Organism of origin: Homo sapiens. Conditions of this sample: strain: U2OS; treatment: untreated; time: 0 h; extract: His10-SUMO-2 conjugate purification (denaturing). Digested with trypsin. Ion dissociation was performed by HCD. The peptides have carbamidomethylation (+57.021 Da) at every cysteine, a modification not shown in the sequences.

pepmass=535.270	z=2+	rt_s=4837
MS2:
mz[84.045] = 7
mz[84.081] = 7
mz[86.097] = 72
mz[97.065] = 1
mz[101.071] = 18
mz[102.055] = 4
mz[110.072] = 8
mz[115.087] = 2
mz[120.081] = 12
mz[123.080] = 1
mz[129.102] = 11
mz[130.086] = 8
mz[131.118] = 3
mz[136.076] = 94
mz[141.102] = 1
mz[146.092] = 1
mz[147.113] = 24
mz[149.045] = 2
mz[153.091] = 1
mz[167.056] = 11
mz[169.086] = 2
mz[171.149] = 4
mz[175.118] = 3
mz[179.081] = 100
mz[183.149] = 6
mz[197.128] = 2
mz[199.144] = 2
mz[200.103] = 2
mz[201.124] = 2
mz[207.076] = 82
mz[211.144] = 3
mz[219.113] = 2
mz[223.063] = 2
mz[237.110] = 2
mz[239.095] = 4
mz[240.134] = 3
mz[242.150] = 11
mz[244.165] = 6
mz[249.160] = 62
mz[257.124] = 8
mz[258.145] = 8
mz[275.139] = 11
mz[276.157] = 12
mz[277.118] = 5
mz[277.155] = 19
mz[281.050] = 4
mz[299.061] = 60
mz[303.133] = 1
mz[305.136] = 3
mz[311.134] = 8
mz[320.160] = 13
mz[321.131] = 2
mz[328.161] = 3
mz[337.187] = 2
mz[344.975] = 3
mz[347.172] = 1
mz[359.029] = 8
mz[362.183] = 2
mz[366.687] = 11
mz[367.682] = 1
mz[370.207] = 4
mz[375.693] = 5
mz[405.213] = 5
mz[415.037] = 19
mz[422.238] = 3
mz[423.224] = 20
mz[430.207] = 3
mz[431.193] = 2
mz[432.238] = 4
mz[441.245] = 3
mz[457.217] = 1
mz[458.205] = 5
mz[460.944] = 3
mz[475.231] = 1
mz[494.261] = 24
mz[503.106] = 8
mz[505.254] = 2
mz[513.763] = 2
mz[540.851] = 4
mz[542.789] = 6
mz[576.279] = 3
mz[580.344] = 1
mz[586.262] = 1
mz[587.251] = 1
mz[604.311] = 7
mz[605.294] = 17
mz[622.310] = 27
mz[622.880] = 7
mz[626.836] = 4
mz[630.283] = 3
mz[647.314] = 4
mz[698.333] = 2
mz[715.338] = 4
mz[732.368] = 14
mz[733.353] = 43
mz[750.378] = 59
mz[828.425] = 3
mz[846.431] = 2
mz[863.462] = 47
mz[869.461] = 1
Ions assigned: 147.113 y1; 276.157 y2; 423.224 y3; 494.261 y4; 750.378 y6; 375.693 y6(2+); 863.462 y7; 432.238 y7(2+); 207.076 b1; 320.160 b2; 576.279 b4; 647.314 b5; 129.102 y1-H2O; 130.086 y1-NH3; 258.145 y2-H2O; 405.213 y3-H2O; 604.311 y5-H2O; 605.294 y5-NH3; 732.368 y6-H2O; 733.353 y6-NH3; 366.687 y6-H2O(2+); 846.431 y7-NH3; 430.207 b3-H2O; 431.193 b3-NH3; 630.283 b5-NH3; 179.081 a1; 200.103 QA internal; 219.113 AF internal; 242.150 LQ internal; 257.124 QQ internal; 277.118 FE internal; 328.161 QQA internal; 347.172 QAF internal; 370.207 LQQ internal; 441.245 LQQA internal; 475.231 QQAF internal; 84.045 immonium E-H2O; 84.081 immonium K-NH3; 86.097 immonium L/I; 101.071 immonium Q; 102.055 immonium E; 120.081 immonium F; 136.076 immonium Y
Rank 1: [Carbamyl]-YLQQAFEK, near certain
Modifications: carbamylation on the N-terminus
Elemental formula: C49H72N12O15
Theoretical neutral mass: 1068.5240 Da
Intensity explained: 68%
Source protein: Zinc finger protein 281 (ZNF281, Q9Y2X9)